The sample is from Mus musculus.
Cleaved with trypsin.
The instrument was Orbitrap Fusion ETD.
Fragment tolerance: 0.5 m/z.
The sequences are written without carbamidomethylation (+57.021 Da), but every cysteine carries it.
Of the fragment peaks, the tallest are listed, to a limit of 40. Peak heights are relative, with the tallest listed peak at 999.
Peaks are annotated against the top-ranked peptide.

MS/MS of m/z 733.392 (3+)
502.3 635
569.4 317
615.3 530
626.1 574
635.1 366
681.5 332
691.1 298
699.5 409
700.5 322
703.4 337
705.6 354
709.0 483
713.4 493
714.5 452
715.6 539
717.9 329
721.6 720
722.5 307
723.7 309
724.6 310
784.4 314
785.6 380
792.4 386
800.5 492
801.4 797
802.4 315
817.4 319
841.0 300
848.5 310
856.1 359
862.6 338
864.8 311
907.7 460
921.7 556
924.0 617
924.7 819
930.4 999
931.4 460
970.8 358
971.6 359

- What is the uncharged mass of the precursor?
  2197.154 Da. Working: subtract the proton mass 1.00728 from the m/z, then multiply by 3.

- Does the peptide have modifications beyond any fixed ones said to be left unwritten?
  No modification to report.

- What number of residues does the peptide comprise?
  Peptide length = 18 residues.

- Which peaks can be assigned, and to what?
  502.3: y4
615.3: y5
801.4: y6
930.4: y7
800.5: y13++
921.7: y15++
635.1: b11++
699.5: b12++
792.4: b13++
802.4: y6 13C
931.4: y7 13C

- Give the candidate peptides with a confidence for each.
  EQVLETVKNNIEWLNVNR
Estimated confidence: near certain

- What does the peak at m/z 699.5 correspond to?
  Identity of m/z 699.5: b12++ - the first 12 residues (EQVLETVKNNIE), charge 2+.

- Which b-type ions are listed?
  b11, b12 and b13.